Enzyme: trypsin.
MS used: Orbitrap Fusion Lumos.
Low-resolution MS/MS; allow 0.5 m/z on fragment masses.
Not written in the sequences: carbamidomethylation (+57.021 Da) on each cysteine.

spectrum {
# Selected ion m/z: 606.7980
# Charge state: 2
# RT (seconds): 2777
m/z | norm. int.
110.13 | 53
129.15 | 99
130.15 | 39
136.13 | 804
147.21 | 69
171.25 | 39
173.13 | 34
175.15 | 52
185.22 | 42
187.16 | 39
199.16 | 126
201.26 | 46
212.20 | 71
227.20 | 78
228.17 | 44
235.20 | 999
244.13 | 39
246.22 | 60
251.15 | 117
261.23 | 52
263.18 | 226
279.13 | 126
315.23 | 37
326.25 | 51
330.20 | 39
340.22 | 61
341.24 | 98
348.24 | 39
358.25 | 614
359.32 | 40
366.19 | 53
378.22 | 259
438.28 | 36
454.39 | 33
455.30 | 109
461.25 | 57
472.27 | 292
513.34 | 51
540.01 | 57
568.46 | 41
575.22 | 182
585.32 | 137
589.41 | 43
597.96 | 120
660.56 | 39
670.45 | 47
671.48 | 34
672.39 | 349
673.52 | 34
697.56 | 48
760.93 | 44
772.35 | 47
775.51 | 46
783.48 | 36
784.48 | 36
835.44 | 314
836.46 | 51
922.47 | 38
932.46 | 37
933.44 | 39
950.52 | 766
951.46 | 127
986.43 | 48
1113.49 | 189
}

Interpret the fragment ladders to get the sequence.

The precursor ion (m/z 606.7980, charge 2+) has a neutral mass of 1211.581 Da.

Beginning at water plus a proton (19.018), read the y ions from the C-terminus:
y1 147.21: +128.19 = K/Q
y2 261.23: +114.02 = N
y3 358.25: +97.02 = P
y4 472.27: +114.02 = N
y5 585.32: +113.05 = L/I
y6 672.39: +87.07 = S
y7 835.44: +163.05 = Y
y8 950.52: +115.08 = D
y9 1113.49: +162.97 = Y
Delta mass, final y ion to intact peptide (MH+): 99.10 = V

In the b series, reading runs from the N-terminus and begins at a proton (1.007):
b2 263.18: +262.17 = a gap, perhaps D + F, or D + M(+15.99), or M + M, or V + Y
b3 378.22: +115.04 = D

The peptide assignment is VYDYSINPNK, for which the calculated mass is 1211.582 Da. Note that the steps do not separate L from I or K from Q.

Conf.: confident, 99%
Annotated peaks: 235.20 -> a2 | 136.13 -> imm. Y | 950.52 -> y8 | 358.25 -> y3 | 672.39 -> y6 | 835.44 -> y7 | 472.27 -> y4 | 378.22 -> b3 | 263.18 -> b2 | 1113.49 -> y9 | 585.32 -> y5 | 951.46 -> y8 isotope | 597.96 -> parent-H2O²⁺ | 455.30 -> y4-NH3 | 129.15 -> y1-H2O | 341.24 -> y3-NH3 | 147.21 -> y1 | 340.22 -> y3-H2O | 261.23 -> y2 | 836.46 -> y7 isotope | 513.34 -> a4 | 359.32 -> y3 isotope | 244.13 -> y2-NH3 | 933.44 -> y8-NH3 | 932.46 -> y8-H2O | 673.52 -> y6 isotope